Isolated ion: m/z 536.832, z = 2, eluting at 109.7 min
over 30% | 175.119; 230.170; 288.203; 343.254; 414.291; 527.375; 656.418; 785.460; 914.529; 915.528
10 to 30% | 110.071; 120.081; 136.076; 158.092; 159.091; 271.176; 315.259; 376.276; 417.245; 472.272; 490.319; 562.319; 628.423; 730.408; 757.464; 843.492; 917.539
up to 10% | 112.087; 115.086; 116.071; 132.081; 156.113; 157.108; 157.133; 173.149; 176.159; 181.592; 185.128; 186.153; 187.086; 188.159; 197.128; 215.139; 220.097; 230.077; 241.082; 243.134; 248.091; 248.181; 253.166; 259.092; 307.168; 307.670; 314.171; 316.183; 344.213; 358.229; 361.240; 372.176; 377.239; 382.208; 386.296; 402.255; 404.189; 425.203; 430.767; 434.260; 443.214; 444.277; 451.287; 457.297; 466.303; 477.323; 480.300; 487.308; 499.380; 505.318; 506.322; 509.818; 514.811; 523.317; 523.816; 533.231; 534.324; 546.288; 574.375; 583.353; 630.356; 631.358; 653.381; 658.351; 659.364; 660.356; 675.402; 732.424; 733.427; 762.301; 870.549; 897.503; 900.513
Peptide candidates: {"[TMT6plex]-IAIEEIR": "favoured, 75%", "[TMT6plex]-LALEELR": "outside chance, 20%"}
Assignments, taking the likeliest candidate:
mz,ion
112.087,imm(R-NH3)
157.108,y1-H2O
157.133,int(AI-CO)
158.092,y1-NH3
175.119,y1
185.128,int(AI)
215.139,int(IE-CO)
230.170,intact tag
241.082,int(EE-H2O)
243.134,int(IE)
259.092,int(EE)
271.176,y2-NH3
288.203,y2
314.171,int(AIE)
315.259,a1
343.254,b1
372.176,int(IEE)
386.296,a2
414.291,b2
417.245,y3
443.214,int(AIEE)
499.380,a3
527.375,b3
546.288,y4
628.423,a4
656.418,b4
730.408,y6
757.464,a5
785.460,b5

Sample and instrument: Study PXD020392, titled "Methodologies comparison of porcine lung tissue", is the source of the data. Organism(s): Sus scrofa domesticus. The sample: material: lung tissue; tmt mix: control and hydrogen sulfide inhalation lung samples; fraction: fraction 4. Digestion of the proteins employed trypsin. Setup: Orbitrap Fusion Lumos, HCD.